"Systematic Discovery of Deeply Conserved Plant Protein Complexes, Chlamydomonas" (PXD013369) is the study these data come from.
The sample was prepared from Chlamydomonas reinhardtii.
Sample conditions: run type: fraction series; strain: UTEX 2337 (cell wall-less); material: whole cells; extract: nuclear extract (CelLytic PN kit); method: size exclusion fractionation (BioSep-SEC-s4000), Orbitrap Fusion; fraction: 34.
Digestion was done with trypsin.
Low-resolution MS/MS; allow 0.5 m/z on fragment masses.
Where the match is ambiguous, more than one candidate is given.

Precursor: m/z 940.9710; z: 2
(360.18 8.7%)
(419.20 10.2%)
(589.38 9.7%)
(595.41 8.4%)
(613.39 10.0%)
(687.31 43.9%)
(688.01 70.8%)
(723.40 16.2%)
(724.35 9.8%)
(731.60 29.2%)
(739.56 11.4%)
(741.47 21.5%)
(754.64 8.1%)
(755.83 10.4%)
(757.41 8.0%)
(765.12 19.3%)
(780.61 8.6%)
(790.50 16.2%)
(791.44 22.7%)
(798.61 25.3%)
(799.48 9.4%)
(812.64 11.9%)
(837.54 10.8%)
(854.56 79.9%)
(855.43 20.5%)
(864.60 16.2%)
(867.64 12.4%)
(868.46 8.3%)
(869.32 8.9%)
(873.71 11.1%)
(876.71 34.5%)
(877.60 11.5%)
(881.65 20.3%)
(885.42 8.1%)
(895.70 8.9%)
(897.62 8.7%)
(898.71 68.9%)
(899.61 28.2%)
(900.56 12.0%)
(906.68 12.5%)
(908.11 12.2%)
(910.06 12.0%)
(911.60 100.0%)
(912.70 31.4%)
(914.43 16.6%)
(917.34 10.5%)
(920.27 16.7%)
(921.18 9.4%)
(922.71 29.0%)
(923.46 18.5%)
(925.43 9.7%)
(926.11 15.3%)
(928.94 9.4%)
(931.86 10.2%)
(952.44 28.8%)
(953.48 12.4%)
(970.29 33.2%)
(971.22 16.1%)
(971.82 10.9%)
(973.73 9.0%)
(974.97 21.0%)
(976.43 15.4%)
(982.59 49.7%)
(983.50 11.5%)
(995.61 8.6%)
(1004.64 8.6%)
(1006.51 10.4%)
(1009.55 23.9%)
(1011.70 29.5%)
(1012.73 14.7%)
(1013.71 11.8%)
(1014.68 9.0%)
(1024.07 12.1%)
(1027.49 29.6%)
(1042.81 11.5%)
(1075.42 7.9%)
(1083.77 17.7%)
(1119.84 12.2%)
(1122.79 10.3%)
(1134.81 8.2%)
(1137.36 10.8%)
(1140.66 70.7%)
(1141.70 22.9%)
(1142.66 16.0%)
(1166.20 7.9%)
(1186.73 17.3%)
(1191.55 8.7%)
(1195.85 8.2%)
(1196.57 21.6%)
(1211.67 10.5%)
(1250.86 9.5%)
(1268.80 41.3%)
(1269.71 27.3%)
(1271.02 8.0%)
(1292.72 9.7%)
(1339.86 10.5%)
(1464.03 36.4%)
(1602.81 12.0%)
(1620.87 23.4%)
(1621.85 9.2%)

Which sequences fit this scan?
AADLGGGAGAGTAGPPASAAVGGK
Confidence: 99%

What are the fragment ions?
360.18,y(4)
589.38,y(7)
757.41,y(9)
854.56,y(10)
911.60,y(11)
982.59,y(12)
1083.77,y(13)
1140.66,y(14)
1211.67,y(15)
1268.80,y(16)
1339.86,y(17)
812.64,y(21)++
613.39,b(8)
741.47,b(10)
1027.49,b(14)
1292.72,b(17)
1620.87,b(21)
837.54,y(10)-NH3
595.41,b(8)-H2O
723.40,b(10)-H2O
952.44,b(13)-H2O
1009.55,b(14)-H2O
1602.81,b(21)-H2O
724.35,b(10)-H2O isotope
855.43,y(10) isotope
912.70,y(11) isotope
953.48,b(13)-H2O isotope
983.50,y(12) isotope
1141.70,y(14) isotope
1269.71,y(16) isotope
1621.85,b(21) isotope

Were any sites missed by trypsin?
Missed cleavages: none.